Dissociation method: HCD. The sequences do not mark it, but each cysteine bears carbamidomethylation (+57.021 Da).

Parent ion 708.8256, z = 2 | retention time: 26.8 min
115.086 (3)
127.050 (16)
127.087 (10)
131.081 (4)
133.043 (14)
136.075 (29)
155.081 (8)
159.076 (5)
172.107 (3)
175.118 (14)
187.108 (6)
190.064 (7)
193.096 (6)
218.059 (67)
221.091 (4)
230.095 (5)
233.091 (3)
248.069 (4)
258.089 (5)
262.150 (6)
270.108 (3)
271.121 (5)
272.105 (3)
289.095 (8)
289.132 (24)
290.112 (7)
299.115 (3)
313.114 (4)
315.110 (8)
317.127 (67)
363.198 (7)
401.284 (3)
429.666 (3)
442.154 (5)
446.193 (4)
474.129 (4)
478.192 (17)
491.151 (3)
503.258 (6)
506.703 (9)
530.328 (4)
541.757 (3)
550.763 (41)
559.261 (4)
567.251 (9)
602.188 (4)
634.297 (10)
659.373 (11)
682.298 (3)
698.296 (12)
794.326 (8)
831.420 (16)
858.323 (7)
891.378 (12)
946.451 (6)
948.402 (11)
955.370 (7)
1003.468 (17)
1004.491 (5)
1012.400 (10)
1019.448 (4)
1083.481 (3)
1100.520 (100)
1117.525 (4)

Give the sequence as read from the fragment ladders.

Since the precursor at m/z 708.8256 has charge 2+, its neutral mass is 1415.637 Da.

For the y series, read from the C-terminus and start from water plus a proton (19.018):
y1 175.118: +156.100 = R
y3 401.284: +226.166 = a gap consistent with L/I + L/I
y4 530.328: +129.044 = E
y5 659.373: +129.045 = E
y7 831.420: +172.047 = a gap that fits D + G (order open)
y8 946.451: +115.031 = D
y9 1003.468: +57.017 = G
y10 1100.520: +97.052 = P
Delta (MH+ - last y): 316.12 = a gap that fits C(+57.02) + R (order open)

Take a proton (1.007) as the start and read the b series from the N-terminus:
b2 218.059: +217.052 = a gap that fits C(+57.02) + G (order open)
b3 317.127: +99.068 = V

The steps fix [gap 217.052]VPGD[gap 172.047]EE[gap 226.166]R, where a mass stands for residues that they leave open.

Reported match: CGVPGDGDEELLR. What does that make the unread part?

217.052: C(cam)G, 217.052 by calculation
172.047: GD, 172.048 by calculation
226.166: LL, 226.168 by calculation
The peptide's calculated mass is 1415.635 Da.

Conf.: 99%
Fragment assignments: int PG-CO at 127.087; a1 at 133.043; int PG at 155.081; y1 at 175.118; a2 at 190.064; b2 at 218.059; int PGD at 270.108; a3 at 289.132; b3-H2O at 299.115; b3 at 317.127; y3 at 401.284; int PGDGD at 442.154; y4 at 530.328; y10-H2O^2 at 541.757; y10^2 at 550.763; y5 at 659.373; y7 at 831.420; y8 at 946.451; y9 at 1003.468; y10 at 1100.520